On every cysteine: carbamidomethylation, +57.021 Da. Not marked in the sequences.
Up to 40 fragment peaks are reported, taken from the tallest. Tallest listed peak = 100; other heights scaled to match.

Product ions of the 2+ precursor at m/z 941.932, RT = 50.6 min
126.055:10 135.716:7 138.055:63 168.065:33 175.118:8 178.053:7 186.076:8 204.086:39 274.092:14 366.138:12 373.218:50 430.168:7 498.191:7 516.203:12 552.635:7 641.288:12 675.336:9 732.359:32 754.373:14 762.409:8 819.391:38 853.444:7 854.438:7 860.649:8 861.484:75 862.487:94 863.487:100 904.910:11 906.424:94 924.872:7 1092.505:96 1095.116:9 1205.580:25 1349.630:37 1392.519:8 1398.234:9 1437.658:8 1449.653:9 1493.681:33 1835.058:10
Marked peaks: 175.118 (y(1)); 373.218 (y(3)); 675.336 (y(6)); 732.359 (y(7)); 819.391 (y(8)); 906.424 (y(9)); 1092.505 (y(10)); 1205.580 (y(11)); 1349.630 (y(13)); 1493.681 (y(15)); 904.910 (y(19)-NH3++); 516.203 (b(7)-H2O)
Match: GSSGTGSGSIWSSGSSQPTR
Confidence: 99%
Mods: none
Share of listed intensity explained: 43%
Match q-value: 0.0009
Specificity: one end was not made by the enzyme
Order taken from the database: G1-T5, G6-S7, G8-S9, S15-Q17, P18-T19

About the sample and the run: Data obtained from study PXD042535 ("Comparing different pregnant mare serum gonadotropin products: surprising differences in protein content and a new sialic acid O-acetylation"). The sample analysed here came from Equus caballus. Protease: trypsin. MS instrument: Q Exactive.